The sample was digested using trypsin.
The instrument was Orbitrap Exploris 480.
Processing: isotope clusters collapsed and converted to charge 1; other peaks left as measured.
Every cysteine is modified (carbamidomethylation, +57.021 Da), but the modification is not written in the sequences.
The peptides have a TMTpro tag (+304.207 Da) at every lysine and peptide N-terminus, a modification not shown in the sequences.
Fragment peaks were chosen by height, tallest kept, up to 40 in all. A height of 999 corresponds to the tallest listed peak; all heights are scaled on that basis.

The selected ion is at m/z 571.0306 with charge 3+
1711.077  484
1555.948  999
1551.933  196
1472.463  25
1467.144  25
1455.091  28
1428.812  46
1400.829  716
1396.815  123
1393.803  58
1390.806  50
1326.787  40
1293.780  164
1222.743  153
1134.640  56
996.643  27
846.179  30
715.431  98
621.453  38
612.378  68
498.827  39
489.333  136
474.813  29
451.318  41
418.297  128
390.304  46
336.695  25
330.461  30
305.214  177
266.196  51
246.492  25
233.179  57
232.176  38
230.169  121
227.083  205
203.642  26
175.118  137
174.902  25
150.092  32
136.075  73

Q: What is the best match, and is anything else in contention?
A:
* IAPELYLKR	0.95

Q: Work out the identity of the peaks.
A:
m/z 136.075: imm. Y
m/z 175.118: y1
m/z 305.214: whole tag
m/z 390.304: a1
m/z 418.297: b1
m/z 489.333: b2
m/z 498.827: y5^2
m/z 715.431: b4
m/z 996.643: y5
m/z 1222.743: y7
m/z 1293.780: y8
m/z 1711.077: parent

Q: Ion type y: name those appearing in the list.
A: y1, y5, y7 and y8.